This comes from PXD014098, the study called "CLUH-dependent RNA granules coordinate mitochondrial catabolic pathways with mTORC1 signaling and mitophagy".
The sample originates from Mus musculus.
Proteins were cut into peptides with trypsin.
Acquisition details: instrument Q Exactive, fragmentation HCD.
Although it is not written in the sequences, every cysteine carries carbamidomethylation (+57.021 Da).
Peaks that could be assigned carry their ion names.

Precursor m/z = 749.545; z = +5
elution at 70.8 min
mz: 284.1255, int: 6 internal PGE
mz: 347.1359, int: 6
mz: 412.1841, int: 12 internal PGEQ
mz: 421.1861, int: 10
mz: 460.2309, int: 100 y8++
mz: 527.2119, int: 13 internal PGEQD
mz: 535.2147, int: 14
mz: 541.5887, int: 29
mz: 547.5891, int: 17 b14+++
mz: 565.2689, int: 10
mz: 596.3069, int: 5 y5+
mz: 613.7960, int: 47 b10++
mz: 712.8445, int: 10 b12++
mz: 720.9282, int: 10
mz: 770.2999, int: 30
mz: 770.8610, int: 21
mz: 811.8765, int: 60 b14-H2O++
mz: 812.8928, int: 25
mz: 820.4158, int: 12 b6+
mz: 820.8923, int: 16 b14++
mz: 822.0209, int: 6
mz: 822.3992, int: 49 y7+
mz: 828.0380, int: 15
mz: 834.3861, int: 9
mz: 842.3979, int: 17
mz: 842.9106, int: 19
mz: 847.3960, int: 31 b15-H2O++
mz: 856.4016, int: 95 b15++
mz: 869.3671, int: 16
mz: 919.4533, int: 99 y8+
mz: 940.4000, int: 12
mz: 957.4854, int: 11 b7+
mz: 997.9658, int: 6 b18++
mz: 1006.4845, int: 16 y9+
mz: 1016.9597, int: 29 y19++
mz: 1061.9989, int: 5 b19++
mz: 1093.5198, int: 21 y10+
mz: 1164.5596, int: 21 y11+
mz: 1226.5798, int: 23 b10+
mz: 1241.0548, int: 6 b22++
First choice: LHREFHHGPDPTDTAPGEQDQDVASSPPESSFQK, 90%
Molecular formula: C160H235N47O58
Calculated monoisotopic mass: 3742.6884 Da
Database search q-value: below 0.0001
Protein match: Endoplasmic reticulum resident protein 44 (Erp44, Q9D1Q6)
Measured neutral mass: 3742.689 Da
Order taken from the database: L1-H6, G8-D10, P11-T12, D13-T14, P16-E18, D20-D22, P28-E29, S30-K34